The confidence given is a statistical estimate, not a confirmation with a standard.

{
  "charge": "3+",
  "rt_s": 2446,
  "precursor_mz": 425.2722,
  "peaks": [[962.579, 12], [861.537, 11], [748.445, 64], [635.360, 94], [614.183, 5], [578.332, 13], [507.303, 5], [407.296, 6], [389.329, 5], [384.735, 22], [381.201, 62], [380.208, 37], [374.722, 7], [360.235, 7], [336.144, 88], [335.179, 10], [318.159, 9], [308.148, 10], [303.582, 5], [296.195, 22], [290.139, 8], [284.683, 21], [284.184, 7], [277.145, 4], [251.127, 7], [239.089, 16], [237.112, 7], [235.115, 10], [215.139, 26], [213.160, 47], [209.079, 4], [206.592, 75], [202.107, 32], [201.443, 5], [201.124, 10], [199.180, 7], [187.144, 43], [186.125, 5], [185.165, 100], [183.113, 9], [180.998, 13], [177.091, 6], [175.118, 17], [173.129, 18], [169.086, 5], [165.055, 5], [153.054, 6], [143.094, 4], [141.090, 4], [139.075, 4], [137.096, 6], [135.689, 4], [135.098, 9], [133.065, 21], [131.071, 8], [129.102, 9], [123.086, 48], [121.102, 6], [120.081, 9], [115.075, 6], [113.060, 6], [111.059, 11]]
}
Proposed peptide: VLVTIIGAFGKR, firm
Mods: none | Calculated mass: 1272.7918 Da | Error: +2.3 ppm | Matched intensity: 33% | Cleavages seen: 9 of 11 | Source protein: Alanine--glyoxylate aminotransferase family protein (PFDSM3638_07380, A0A5C0XQV0) | Organism: Pyrococcus furiosus | Measured neutral mass: 1272.795 Da
What each peak is:
| m/z | ion |
|---|---|
| 175.12 | y1 |
| 360.24 | y3 |
| 507.30 | y4 |
| 578.33 | y5 |
| 635.36 | y6 |
| 748.45 | y7 |
| 374.72 | y7++ |
| 861.54 | y8 |
| 962.58 | y9 |
| 213.16 | b2 |
| 185.17 | a2 |
| 120.08 | imm F |

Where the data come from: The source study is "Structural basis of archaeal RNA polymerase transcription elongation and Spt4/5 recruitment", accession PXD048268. The sample was sourced from Pyrococcus furiosus. Recorded for this sample: material: His-tag affinity eluate from cell lysate; genotype: His-tagged rpoD (RNA polymerase subunit D); treatment: pulldown bait: His-tagged RNA polymerase; time: 12 hours growth; medium: half-strength SME with yeast extract, peptone, pyruvate; setting: 95 °C, anaerobic. The digest was prepared with trypsin. The instrument was Q Exactive HF.